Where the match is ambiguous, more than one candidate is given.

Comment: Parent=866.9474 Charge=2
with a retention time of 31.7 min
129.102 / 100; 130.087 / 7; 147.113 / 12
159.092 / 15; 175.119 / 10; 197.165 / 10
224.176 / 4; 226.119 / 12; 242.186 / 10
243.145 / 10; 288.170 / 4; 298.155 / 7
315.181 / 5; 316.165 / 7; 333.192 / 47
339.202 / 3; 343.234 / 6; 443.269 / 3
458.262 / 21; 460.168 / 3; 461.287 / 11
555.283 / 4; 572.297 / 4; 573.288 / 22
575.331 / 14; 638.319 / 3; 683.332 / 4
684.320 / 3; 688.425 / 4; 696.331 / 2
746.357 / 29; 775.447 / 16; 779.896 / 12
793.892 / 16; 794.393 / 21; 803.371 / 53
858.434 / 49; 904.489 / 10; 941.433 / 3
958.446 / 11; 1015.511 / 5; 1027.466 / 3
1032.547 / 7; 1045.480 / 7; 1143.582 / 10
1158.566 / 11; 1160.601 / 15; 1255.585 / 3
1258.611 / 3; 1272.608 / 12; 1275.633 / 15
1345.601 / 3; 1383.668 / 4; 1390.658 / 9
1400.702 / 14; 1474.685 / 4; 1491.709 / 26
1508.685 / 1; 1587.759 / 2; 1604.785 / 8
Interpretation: KITDDQQESLNKWK
Confidence: 99%
PTMs: none; Mass error: +0.6 ppm; Intensity explained: 82%; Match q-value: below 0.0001; Protein match: Lupus La protein homolog (Ssb, P32067); Position in protein: 316-329; Neutral mass: 1731.880 Da; Order not fixed by the main ion series: none
Assigned peaks: {"y(1)": 147.113, "y(2)": 333.192, "y(3)": 461.287, "y(4)": 575.331, "y(6)": 775.447, "y(7)": 904.489, "y(8)": 1032.547, "y(9)": 1160.601, "y(10)": 1275.633, "y(10) 2+": 638.319, "y(11)": 1390.658, "y(12)": 1491.709, "y(12) 2+": 746.357, "y(13)": 1604.785, "b(2)": 242.186, "b(3)": 343.234, "b(4)": 458.262, "b(5)": 573.288, "b(8)": 958.446, "b(9)": 1045.480, "b(10)": 1158.566, "b(11)": 1272.608, "b(12)": 1400.702, "b(13) 2+": 793.892, "y(1)-H2O": 129.102, "y(1)-NH3": 130.087, "y(2)-H2O": 315.181, "y(2)-NH3": 316.165, "y(9)-NH3": 1143.582, "y(9)-NH3 2+": 572.297, "y(10)-NH3": 1258.611, "y(12)-NH3": 1474.685, "y(13)-NH3": 1587.759, "y(13)-NH3 2+": 794.393, "b(2)-H2O": 224.176, "b(5)-H2O": 555.283, "b(6)-H2O": 683.332, "b(6)-NH3": 684.320, "b(9)-H2O": 1027.466, "b(11)-NH3": 1255.585, "b(12)-NH3": 1383.668, "prec-NH3 2+": 858.434, "internal NK": 243.145, "internal TDDQ": 460.168, "imm W": 159.092}

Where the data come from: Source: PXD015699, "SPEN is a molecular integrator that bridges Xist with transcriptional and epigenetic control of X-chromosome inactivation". organism=Mus musculus. Recorded for this sample: material: nuclear extract; extract: GFP-trap immunoprecipitate. Digestion enzyme: trypsin. Fragmentation: HCD; instrument: Q Exactive HF-X.